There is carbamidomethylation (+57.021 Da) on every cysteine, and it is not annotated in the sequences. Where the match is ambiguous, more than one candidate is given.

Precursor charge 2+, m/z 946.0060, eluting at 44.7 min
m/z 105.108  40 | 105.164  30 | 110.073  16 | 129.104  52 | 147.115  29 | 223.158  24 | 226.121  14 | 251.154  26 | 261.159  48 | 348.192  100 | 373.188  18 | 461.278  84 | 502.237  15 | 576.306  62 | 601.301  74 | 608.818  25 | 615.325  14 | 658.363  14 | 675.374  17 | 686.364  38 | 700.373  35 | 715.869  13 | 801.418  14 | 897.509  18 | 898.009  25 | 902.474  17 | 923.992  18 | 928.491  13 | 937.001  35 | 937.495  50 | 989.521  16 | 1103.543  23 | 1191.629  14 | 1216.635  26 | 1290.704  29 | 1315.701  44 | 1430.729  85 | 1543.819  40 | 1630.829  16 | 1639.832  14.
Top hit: TRDIDVTTSNLVDISNK (0.99)
Error: +14.8 ppm
Intensity explained: 75%
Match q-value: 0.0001
Protein: Arginine deiminase (arcA, A0AAW9JM70)
Protein positions: 127-143
Protein's organism: Carnobacterium maltaromaticum
Order taken from the database: T1-D3, I4-D5, S9-N10
Explained peaks: y1 at 147.12; y2 at 261.16; y3 at 348.19; y4 at 461.28; y5 at 576.31; y6 at 675.37; y11 at 1191.63; y12 at 1290.70; b3 at 373.19; b5 at 601.30; b6 at 700.37; b7 at 801.42; b8 at 902.47; b10 at 1103.54; b11 at 1216.64; b11 2+ at 608.82; b12 at 1315.70; b12 2+ at 658.36; b13 at 1430.73; b13 2+ at 715.87; b14 at 1543.82; b15 at 1630.83; y1-H2O at 129.10; p-H2O 2+ at 937.00; p-NH3 2+ at 937.50

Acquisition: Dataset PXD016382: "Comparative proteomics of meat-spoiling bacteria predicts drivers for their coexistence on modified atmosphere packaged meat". Proteins were digested with trypsin. Fragment spectra were generated by HCD and measured on Q Exactive HF-X.